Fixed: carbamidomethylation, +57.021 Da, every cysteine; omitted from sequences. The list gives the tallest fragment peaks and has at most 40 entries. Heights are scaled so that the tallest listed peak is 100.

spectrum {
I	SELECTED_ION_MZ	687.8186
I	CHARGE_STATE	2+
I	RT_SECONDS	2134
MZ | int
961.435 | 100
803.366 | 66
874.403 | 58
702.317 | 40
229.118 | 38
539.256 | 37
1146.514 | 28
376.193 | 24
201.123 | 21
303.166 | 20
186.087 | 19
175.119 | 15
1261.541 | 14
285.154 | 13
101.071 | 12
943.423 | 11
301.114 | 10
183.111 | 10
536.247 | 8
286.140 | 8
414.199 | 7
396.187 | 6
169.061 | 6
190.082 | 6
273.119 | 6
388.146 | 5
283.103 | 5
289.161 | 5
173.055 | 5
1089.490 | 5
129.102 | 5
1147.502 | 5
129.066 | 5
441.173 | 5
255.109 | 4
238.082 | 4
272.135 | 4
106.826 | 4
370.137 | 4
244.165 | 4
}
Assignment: LDGQSATYYSNR
Est. probability: 99%
Modifications: none
Precursor mass error: +1.1 ppm
Bonds covered: 11 of 11
Measured neutral mass: 1373.623 Da
Order not fixed by the main ion series: none
Labelled peaks: [(175.119, "y1"), (289.161, "y2"), (376.193, "y3"), (539.256, "y4"), (702.317, "y5"), (803.366, "y6"), (874.403, "y7"), (961.435, "y8"), (1089.490, "y9"), (1146.514, "y10"), (1261.541, "y11"), (229.118, "b2"), (286.140, "b3"), (414.199, "b4"), (272.135, "y2-17"), (943.423, "y8-18"), (536.247, "y9-18(2+)"), (396.187, "b4-18"), (201.123, "a2"), (173.055, "int DG"), (186.087, "int GQ"), (255.109, "int GQS-18"), (273.119, "int GQS"), (301.114, "int DGQ"), (388.146, "int DGQS"), (101.071, "Imm-Q")]

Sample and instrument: The sample was taken from Marchantia polymorpha. The proteins had been digested by trypsin. Acquisition details: instrument Q Exactive Plus, fragmentation HCD.